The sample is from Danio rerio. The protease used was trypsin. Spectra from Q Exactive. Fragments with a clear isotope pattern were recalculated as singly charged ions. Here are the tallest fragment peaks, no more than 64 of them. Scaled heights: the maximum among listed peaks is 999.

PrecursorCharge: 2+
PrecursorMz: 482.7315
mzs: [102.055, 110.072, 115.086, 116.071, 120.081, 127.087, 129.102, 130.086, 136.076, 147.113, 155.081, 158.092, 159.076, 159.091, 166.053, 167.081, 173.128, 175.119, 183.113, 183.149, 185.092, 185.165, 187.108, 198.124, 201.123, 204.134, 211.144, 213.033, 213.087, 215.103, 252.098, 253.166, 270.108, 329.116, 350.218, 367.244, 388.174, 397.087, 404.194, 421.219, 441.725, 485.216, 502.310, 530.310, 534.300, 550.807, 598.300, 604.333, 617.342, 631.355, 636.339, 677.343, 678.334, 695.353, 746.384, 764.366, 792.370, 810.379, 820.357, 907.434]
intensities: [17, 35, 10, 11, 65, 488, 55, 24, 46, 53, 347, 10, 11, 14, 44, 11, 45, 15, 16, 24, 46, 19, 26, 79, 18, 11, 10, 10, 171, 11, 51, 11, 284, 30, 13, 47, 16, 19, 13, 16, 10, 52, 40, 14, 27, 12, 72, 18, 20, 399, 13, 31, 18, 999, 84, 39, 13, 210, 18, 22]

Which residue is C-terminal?
Methionine, i.e. M.

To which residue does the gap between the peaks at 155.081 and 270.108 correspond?
Gap of 115.027 observed, consistent with residue mass 115.027 for aspartate (D).

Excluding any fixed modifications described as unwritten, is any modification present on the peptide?
Yes, the peptide is modified: oxidation on M8.

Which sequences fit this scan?
1. GPDPLRYM[Oxidation] (prob. 0.99)

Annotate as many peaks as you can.
166.053 y1, 329.116 y2, 485.216 y3, 598.300 y4, 695.353 y5, 810.379 y6, 907.434 y7, 155.081 b2, 270.108 b3, 636.339 b6, 102.055 y1-CH4SO, 421.219 y3-CH4SO, 534.300 y4-CH4SO, 631.355 y5-CH4SO, 746.384 y6-CH4SO, 792.370 y6-H2O, 252.098 b3-H2O, 127.087 a2, 183.149 internal-PL-CO, 185.092 internal-PD-CO, 211.144 internal-PL, 213.087 internal-PD, 367.244 internal-PLR, 530.310 internal-PLRY, 136.076 immonium Y